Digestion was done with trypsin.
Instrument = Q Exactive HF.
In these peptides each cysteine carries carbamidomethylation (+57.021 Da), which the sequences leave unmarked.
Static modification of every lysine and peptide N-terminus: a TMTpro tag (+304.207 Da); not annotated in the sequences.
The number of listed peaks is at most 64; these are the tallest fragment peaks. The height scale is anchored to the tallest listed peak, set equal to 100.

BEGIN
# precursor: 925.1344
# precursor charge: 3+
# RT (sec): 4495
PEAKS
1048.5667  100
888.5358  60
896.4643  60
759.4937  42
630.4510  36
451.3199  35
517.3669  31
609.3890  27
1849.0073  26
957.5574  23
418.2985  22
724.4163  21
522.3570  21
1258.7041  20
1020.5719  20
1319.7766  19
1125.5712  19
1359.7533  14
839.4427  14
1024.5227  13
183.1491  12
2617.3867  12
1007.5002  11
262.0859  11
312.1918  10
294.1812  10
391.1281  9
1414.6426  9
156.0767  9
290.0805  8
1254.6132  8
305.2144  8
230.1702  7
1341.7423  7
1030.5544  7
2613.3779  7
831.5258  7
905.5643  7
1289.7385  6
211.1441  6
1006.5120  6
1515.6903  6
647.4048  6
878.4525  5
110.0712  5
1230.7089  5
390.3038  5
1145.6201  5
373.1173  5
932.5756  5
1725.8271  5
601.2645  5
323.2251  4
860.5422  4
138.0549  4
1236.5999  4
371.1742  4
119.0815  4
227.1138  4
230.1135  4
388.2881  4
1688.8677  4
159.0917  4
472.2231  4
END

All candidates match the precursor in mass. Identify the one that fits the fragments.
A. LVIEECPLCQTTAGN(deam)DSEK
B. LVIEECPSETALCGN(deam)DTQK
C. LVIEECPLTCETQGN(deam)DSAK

C, which is LVIEECPLTCETQGN(deam)DSAK. Per candidate, the matched b and y ions number 11 for A, 9 for B and 21 for C.

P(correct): 0.99
Interpreted peaks: 1048.5667 b6, 888.5358 b5, 896.4643 y6, 759.4937 b4, 630.4510 b3, 451.3199 y1, 517.3669 b2, 609.3890 y3, 418.2985 b1, 724.4163 y4, 522.3570 y2, 1258.7041 b8, 1020.5719 a6, 1125.5712 y8, 1359.7533 b9, 839.4427 y5, 1024.5227 y7, 183.1491 int PL-28, 1007.5002 y7-17, 262.0859 int TC, 312.1918 int PLT, 294.1812 int PLT-18, 391.1281 int TCE, 1414.6426 y10, 290.0805 int EC, 1254.6132 y9, 305.2144 tag ion, 1341.7423 b9-18, 1030.5544 b6-18, 211.1441 int PL, 1006.5120 y7-18, 1515.6903 y11, 878.4525 y6-18, 1230.7089 a8, 390.3038 a1, 1145.6201 b7, 373.1173 int TCE-18, 1725.8271 y13, 601.2645 int PLTCE, 860.5422 a5, 1236.5999 y9-18, 371.1742 int CPL, 230.1135 int TQ, 472.2231 int CPLT